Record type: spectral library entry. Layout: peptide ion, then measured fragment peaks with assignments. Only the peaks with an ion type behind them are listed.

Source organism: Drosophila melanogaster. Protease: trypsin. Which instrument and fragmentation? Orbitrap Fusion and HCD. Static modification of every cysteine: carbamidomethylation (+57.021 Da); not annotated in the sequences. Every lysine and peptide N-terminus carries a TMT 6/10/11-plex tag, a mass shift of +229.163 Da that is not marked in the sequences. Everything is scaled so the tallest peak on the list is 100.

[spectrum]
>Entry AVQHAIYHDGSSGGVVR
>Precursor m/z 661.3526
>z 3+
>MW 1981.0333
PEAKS
110.071[100] imm. H
136.076[16] imm. Y
175.119[15] y1
209.103[5] internal HA
230.170[19] tag ion
253.093[6] internal HD
301.129[5] internal YH
333.200[48] b4^2+
368.718[23] b5^2+
400.275[15] b2
425.261[4] b6^2+
485.738[6] y10^2+
487.298[5] y5
500.340[5] a3
528.334[49] b3
637.400[5] a4
665.392[15] b4
718.383[30] y8
736.430[13] b5
833.410[21] y9
849.513[8] b6
970.471[6] y10
984.584[5] a7
1012.583[5] b7
1133.530[7] y11
Confidence in the match: 99%

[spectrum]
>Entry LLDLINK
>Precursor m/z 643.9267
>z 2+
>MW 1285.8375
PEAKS
230.170[100] tag ion
315.259[11] a1
343.254[37] b1
376.276[31] y1
456.338[19] b2
490.318[19] y2
571.365[64] b3
603.401[17] y3
656.455[9] a4
684.449[35] b4
716.486[28] y4
797.537[14] b5
831.514[19] y5
944.595[14] y6
Confidence in the match: 99%

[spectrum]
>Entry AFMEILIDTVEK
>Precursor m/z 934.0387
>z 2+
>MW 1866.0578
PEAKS
120.081[34] imm. F
230.170[80] tag ion
376.275[33] y1
448.277[30] b2
505.319[29] y2
579.316[31] b3
705.436[25] y4
708.358[100] b4
820.459[32] y5
821.441[48] b5
1162.629[21] b8
Confidence in the match: 99%

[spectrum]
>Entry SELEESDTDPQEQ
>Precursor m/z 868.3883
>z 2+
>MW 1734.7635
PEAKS
147.076[42] y1
230.170[60] tag ion
258.108[51] y2-H2O
355.163[24] internal PQE
446.244[34] b2
501.231[45] y4
688.372[56] b4
817.415[60] b5
1019.472[40] b7
1217.529[50] b9-H2O
1235.546[100] b9
Confidence in the match: 99%